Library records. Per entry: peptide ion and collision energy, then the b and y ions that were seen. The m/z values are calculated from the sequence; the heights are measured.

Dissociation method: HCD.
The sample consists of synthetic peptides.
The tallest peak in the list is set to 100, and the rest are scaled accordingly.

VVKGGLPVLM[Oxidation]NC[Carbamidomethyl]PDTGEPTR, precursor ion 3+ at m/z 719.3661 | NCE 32
175.12, 6 = y1
199.14, 4 = b2
326.21, 8 = b7^2
373.22, 25 = y3
375.75, 2 = b8^2
432.29, 2 = b9^2
436.71, 10 = y8^2
441.28, 1 = b5
502.26, 3 = y4
516.72, 4 = y9^2
554.37, 15 = b6
559.28, 13 = y5
562.83, 1 = b11^2
642.84, 2 = b12^2
647.26, 1 = y11^2
651.42, 4 = b7
660.33, 35 = y6
703.81, 2 = y12^2
750.49, 21 = b8
775.36, 12 = y7
801.87, 7 = y14^2
863.57, 11 = b9
872.41, 100 = y8
1032.44, 11 = y9
1124.65, 2 = b11
1146.48, 17 = y10
1284.68, 1 = b12
1293.52, 2 = y11

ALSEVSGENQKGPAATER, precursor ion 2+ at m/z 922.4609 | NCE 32
175.12, 16 = y1
185.13, 7 = b2
405.21, 13 = y3
629.31, 10 = y12^2
644.34, 43 = y6
672.83, 28 = y13^2
701.36, 100 = y7
786.88, 11 = y15^2
830.40, 39 = y16^2
1071.55, 30 = y10
1200.59, 14 = b12
1200.60, 14 = y11
1257.62, 15 = y12
1344.65, 55 = y13
1443.72, 10 = y14

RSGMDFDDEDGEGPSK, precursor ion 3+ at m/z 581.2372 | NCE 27
147.11, 12 = y1
234.14, 4 = y2
301.16, 4 = b3
331.20, 16 = y3
388.22, 44 = y4
405.17, 4 = b7^2
432.20, 26 = b4
467.19, 4 = y9^2
517.26, 9 = y5
547.23, 100 = b5
574.28, 50 = y6
689.31, 75 = y7
694.30, 42 = b6
809.32, 40 = b7
818.35, 24 = y8
924.35, 38 = b8
933.38, 32 = y9
1048.41, 13 = y10
1053.39, 6 = b9

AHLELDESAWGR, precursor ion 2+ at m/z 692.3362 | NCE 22
175.12, 7 = y1
209.10, 88 = b2
232.14, 10 = y2
322.19, 46 = b3
451.23, 23 = b4
564.31, 9 = b5
576.29, 9 = y5
656.82, 25 = y11^2
679.34, 17 = b6
705.33, 17 = y6
820.36, 21 = y7
933.44, 32 = y8
1062.49, 53 = y9
1175.57, 100 = y10

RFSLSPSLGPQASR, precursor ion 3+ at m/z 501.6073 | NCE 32
167.10, 1 = y3^2
175.12, 5 = y1
231.13, 1 = y4^2
262.15, 5 = y2
279.65, 42 = y5^2
296.17, 2 = b5^2
304.18, 1 = b2
308.16, 13 = y6^2
333.19, 18 = y3
344.69, 1 = b6^2
364.71, 3 = y7^2
388.21, 3 = b7^2
391.21, 4 = b3
408.22, 1 = y8^2
444.75, 1 = b8^2
456.75, 9 = y9^2
461.25, 22 = y4
473.26, 1 = b9^2
504.29, 16 = b4
558.30, 74 = y5
591.32, 59 = b5
615.32, 100 = y6
688.38, 1 = b6
728.40, 22 = y7
775.41, 48 = b7
815.44, 15 = y8
888.49, 8 = b8
912.49, 5 = y9
945.52, 12 = b9
999.52, 1 = y10

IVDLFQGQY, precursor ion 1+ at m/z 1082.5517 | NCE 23
213.16, 2 = b2
310.14, 5 = y2
328.19, 18 = b3
367.16, 6 = y3
441.27, 28 = b4
495.22, 79 = y4
588.34, 47 = b5
642.29, 63 = y5
716.40, 100 = b6
755.37, 18 = y6
773.42, 46 = b7
870.40, 23 = y7
901.48, 95 = b8
969.47, 2 = y8

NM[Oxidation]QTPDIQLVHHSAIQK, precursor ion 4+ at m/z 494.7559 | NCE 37
147.11, 41 = y1
230.15, 1 = y4^2
262.09, 68 = b2
275.17, 28 = y2
307.18, 1 = y8^3
342.20, 16 = y6^2
388.26, 12 = y3
390.14, 35 = b3
410.72, 69 = y7^2
425.25, 2 = y11^3
459.29, 19 = y4
460.26, 25 = y8^2
491.19, 100 = b4
495.94, 11 = y13^3
516.80, 31 = y9^2
572.31, 57 = y15^3
580.83, 10 = y10^2
637.37, 10 = y11^2
683.38, 66 = y6
694.89, 9 = y12^2
703.27, 26 = b6
743.41, 6 = y13^2
816.36, 2 = b7
820.44, 32 = y7
919.51, 13 = y8
1032.59, 5 = y9

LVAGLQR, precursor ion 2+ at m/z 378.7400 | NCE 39
175.12, 55 = y1
213.16, 12 = b2
303.18, 10 = y2
416.26, 5 = y3
473.28, 18 = y4
544.32, 100 = y5
643.39, 17 = y6

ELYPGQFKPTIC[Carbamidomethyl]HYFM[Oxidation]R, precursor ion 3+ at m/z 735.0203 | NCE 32
175.12, 12 = y1
243.13, 92 = b2
385.18, 11 = y5^2
465.19, 10 = y6^2
469.22, 10 = y3
521.73, 5 = y7^2
620.78, 31 = y9^2
632.29, 19 = y4
684.83, 21 = y10^2
758.37, 14 = y11^2
769.35, 17 = y5
822.39, 7 = y12^2
850.91, 33 = y13^2
867.92, 61 = b14^2
899.43, 100 = y14^2
929.38, 12 = y6
980.96, 11 = y15^2
1042.46, 5 = y7
1240.56, 77 = y9
1368.66, 6 = y10

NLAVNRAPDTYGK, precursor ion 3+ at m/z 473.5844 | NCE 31
147.11, 9 = y1
204.13, 23 = y2
228.13, 14 = b2
299.17, 5 = b3
340.67, 2 = y6^2
367.20, 8 = y3
370.21, 4 = b7^2
454.24, 2 = y8^2
468.25, 14 = y4
511.26, 17 = y9^2
512.28, 3 = b5
560.79, 39 = y10^2
583.27, 2 = y5
596.31, 100 = y11^2
652.85, 9 = y12^2
680.33, 8 = y6
739.42, 12 = b7
751.36, 3 = y7
1021.51, 2 = y9

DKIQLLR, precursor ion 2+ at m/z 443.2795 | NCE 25
175.12, 9 = y1
244.13, 30 = b2
288.20, 7 = y2
321.72, 2 = y5^2
357.21, 18 = b3
385.77, 36 = y6^2
401.29, 15 = y3
485.27, 2 = b4
529.35, 77 = y4
598.36, 2 = b5
642.43, 100 = y5
711.44, 2 = b6

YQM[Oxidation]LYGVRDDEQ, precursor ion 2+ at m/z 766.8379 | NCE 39
147.08, 21 = y1
292.13, 100 = b2
439.16, 33 = b3
506.17, 1 = y4
552.25, 1 = b4
571.77, 1 = b9^2
662.27, 14 = y5
761.34, 7 = y6
818.36, 50 = y7
981.43, 48 = y8
1094.51, 33 = y9
1142.53, 2 = b9
1241.55, 4 = y10
1257.56, 1 = b10

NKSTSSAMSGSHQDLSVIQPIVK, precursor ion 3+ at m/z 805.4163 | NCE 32
147.11, 43 = y1
243.15, 49 = b2
246.18, 42 = y2
330.18, 22 = b3
456.32, 100 = y4
588.26, 15 = b12^2
605.29, 12 = b6
766.34, 12 = b15^2
804.44, 15 = y15^2
859.39, 20 = b17^2
883.56, 15 = y8
915.94, 15 = b18^2
979.97, 18 = b19^2
992.51, 33 = y19^2
1043.04, 27 = y20^2
1086.55, 73 = y21^2
1111.67, 20 = y10
1239.73, 20 = y11

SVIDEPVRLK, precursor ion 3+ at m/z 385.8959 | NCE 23
147.11, 30 = y1
187.11, 23 = b2
260.20, 13 = y2
306.71, 16 = y5^2
371.23, 11 = y6^2
428.75, 24 = y7^2
485.29, 100 = y8^2
612.42, 41 = y5
741.46, 15 = y6
856.49, 20 = y7